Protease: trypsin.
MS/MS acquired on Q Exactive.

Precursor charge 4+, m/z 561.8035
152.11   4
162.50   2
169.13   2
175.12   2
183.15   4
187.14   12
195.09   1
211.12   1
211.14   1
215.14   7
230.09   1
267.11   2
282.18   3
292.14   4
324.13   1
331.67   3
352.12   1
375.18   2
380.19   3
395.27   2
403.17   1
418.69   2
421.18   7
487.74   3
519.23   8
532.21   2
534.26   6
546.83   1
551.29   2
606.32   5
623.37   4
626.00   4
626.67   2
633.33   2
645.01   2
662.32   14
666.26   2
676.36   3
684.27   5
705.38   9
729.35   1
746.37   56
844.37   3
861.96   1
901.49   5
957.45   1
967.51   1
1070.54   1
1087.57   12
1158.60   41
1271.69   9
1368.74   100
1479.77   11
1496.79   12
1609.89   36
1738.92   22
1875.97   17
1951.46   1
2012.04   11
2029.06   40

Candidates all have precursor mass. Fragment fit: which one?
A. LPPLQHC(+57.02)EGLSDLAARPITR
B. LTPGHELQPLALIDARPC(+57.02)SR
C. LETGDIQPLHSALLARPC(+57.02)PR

B

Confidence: 99%
Peak assignments: y1 (175.12), y4 (519.23), y6 (746.37), y8 2+ (487.74), y9 (1087.57), y10 (1158.60), y11 (1271.69), y12 (1368.74), y13 (1496.79), y14 (1609.89), y15 (1738.92), y16 (1875.97), y16 3+ (626.00), y17 3+ (645.01), b2 (215.14), y6-NH3 (729.35), y7-NH3 (844.37), y8-NH3 (957.45), y9-NH3 (1070.54), y12-NH3 2+ (676.36), y13-NH3 (1479.77), y18-H2O (2012.04), a2 (187.14), PL-CO internal (183.15), GH internal (195.09), PL internal (211.14), HE internal (267.11), PLA internal (282.18), PGH internal (292.14), GHE internal (324.13), HEL internal (380.19), PLAL internal (395.27), PGHE internal (421.18), PGHEL internal (534.26), PLALID internal (623.37), PGHELQ internal (662.32)